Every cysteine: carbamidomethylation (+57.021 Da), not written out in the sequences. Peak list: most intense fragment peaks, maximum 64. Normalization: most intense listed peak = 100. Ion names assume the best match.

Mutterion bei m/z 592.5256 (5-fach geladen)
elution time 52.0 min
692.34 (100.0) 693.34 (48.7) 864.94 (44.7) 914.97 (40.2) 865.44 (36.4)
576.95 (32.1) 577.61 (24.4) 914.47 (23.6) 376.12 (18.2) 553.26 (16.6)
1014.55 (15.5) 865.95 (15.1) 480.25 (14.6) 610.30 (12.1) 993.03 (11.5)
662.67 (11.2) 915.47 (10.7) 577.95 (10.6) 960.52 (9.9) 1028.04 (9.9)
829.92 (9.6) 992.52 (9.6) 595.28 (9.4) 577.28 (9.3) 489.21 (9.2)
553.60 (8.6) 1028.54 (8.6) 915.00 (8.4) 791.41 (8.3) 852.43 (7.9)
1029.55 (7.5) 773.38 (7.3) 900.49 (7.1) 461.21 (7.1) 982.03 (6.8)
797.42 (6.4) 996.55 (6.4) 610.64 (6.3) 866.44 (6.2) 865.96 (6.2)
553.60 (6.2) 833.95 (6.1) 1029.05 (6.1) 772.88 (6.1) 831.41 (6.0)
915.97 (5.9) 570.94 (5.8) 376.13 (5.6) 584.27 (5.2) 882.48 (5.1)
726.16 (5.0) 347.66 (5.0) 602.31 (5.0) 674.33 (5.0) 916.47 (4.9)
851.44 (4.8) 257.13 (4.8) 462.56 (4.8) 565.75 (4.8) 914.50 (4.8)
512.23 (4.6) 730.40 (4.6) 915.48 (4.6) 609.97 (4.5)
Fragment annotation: {"480.25": "y4+", "553.60": "b14+++", "576.95": "b15+++", "584.27": "b5-NH3+", "595.28": "y5+", "610.30": "b16+++", "674.33": "y6-H2O+", "692.34": "y6+", "693.34": "y6+ M+1", "791.41": "y7+", "829.92": "y23+++ or b14++", "864.94": "b15++", "914.97": "b16++", "993.03": "b18++", "1014.55": "y10-H2O+", "1028.04": "b19++"}
Match: MRIAEVYHGRLAM(ox)LAVVGALVPDYLGK (about even, 55%) / M(ox)RIAEVYHGRLAMLAVVGALVPDYLGK (less likely, 35%)
The site of the modification is ambiguous.
Precursor neutral mass: 2957.592 Da

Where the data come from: organism=Euglena gracilis. Conditions of this sample: strain: NIES-48; material: cells; treatment: aerobic; medium: nitrogen-free modified Cramer-Myers medium pH 3.5; extract: K-epsilon-GG ubiquitin remnant peptide enrichment; method: timsTOF HT, 60 min gradient, DDA. The digesting enzyme was trypsin. The fragment scans are low resolution (about ±0.5 m/z).